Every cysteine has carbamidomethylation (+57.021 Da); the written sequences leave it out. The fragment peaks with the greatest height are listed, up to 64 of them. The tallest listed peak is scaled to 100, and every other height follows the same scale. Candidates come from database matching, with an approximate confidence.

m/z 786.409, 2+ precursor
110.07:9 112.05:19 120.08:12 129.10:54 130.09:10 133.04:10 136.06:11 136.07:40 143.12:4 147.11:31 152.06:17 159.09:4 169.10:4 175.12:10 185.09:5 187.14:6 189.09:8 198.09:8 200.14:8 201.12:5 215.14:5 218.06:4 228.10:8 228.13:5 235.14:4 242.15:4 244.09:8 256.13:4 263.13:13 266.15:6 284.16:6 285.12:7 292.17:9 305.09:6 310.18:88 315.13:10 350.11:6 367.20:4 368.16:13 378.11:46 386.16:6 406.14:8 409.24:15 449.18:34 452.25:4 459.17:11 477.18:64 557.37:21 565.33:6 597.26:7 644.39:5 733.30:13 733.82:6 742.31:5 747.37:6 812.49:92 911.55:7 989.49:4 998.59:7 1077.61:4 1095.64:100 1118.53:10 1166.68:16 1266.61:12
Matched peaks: 147.11 = y1+ | 557.37 = y5+ | 644.39 = y6+ | 812.49 = y8+ | 911.55 = y9+ | 998.59 = y10+ | 1095.64 = y11+ | 1166.68 = y12+ | 189.09 = b2+ | 406.14 = b4+ | 477.18 = b5+ | 129.10 = y1-H2O+ | 130.09 = y1-NH3+ | 228.10 = b3-H2O+ | 459.17 = b5-H2O+ | 742.31 = b8-H2O+ | 449.18 = a5+ | 256.13 = internal-APS | 266.15 = internal-PSV-H2O | 284.16 = internal-PSV | 305.09 = internal-SGC | 133.04 = immonium C(cam)
Putative peptide: TSGCAPSVPASPVLTK (0.99)
PTMs: only the fixed ones | Elemental formula: C67H114N18O23S | Calculated mass: 1570.8025 Da | Explained intensity: 52% | Backbone bonds with an ion: 9 of 15 | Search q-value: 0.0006 | Protein match: Fibronectin type-III domain-containing protein 3A (Fndc3a, Q8BX90) | Position in protein: 462-477 | Measured neutral mass: 1570.803 Da | Termini: one end was not made by the enzyme | Order not fixed by the main ion series: T1-S2, G3-C4, P9-A10, P12-T15

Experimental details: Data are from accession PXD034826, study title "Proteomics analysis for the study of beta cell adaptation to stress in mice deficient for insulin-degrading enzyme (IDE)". Sample origin: Mus musculus. Experimental condition: strain: NOD; material: pancreatic islets. Enzyme used for proteolysis: trypsin. Analysis was carried out on timsTOF. The peak lists were processed by MaxQuant, which moves fragments of known charge to their 1+ m/z.